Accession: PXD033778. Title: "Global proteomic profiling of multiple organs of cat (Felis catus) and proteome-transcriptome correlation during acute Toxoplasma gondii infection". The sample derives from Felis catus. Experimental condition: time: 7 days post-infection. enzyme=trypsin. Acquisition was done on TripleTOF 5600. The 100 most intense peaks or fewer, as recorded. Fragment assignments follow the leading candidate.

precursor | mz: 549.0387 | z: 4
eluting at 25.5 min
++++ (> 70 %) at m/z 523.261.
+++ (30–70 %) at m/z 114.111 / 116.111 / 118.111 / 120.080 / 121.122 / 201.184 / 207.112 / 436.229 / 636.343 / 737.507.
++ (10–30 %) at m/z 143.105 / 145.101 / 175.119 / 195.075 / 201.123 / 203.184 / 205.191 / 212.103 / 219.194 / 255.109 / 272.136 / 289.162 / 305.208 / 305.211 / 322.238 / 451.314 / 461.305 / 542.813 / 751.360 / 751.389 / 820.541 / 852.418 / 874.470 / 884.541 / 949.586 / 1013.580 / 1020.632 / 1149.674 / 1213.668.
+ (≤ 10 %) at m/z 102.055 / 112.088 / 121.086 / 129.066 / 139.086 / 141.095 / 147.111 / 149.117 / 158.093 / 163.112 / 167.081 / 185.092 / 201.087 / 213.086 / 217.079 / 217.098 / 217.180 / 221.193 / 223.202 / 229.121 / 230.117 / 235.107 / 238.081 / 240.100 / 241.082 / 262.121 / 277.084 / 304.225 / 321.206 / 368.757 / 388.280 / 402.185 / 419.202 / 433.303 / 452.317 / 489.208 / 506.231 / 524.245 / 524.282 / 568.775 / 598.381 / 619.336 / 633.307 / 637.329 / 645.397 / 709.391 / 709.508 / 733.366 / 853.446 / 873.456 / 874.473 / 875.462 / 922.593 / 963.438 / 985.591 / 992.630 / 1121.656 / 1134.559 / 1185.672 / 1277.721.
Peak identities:
| m/z | ion |
|---|---|
| 175.119 | y1 +R |
| 289.162 | y2 +N |
| 436.229 | y3 +F |
| 523.261 | y4 +S |
| 636.343 | y5 +L |
| 751.360 | y6 +D |
| 852.418 | y7 +T |
| 737.507 | b1 +[iTRAQ8plex]-K[iTRAQ8plex] |
| 884.541 | b2 +M[Oxidation] |
| 1013.580 | b3 +E |
| 542.813 | b4++ +A |
| 1213.668 | b5 +E |
| 158.093 | y1-NH3 |
| 272.136 | y2-NH3 |
| 419.202 | y3-NH3 |
| 506.231 | y4-NH3 |
| 733.366 | y6-H2O |
| 963.438 | y8-NH3 |
| 820.541 | b2-CH4SO |
| 949.586 | b3-CH4SO |
| 1020.632 | b4-CH4SO |
| 1149.674 | b5-CH4SO |
| 1277.721 | b6-CH4SO |
| 709.508 | a1 |
| 985.591 | a3 |
| 1185.672 | a5 |
| 201.087 | internal EA |
| 201.123 | internal LS |
| 207.112 | internal SF-CO |
| 217.079 | internal TD |
| 217.098 | internal SF-H2O |
| 235.107 | internal SF |
| 277.084 | internal M[Oxidation]E |
| 102.055 | E immonium |
| 112.088 | R-NH3 immonium |
| 305.211 | whole tag |
| 114.111 | reporter |
| 116.111 | reporter |
| 118.111 | reporter |
| 121.122 | reporter |
Proposed peptides:
1. [iTRAQ8plex]-K[iTRAQ8plex]M[Oxidation]EAEQTDLSFNR, 0.99
Mods: an iTRAQ 8-plex tag on the N-terminus, an iTRAQ 8-plex tag on K1 and oxidation on M2
Chemical formula: C79[13C]14H153N25[15N]2O31S
Calculated monoisotopic mass: 2192.1357 Da
Explained intensity: 61%
Protein's organism: Felis catus
Residues the ladder does not order: none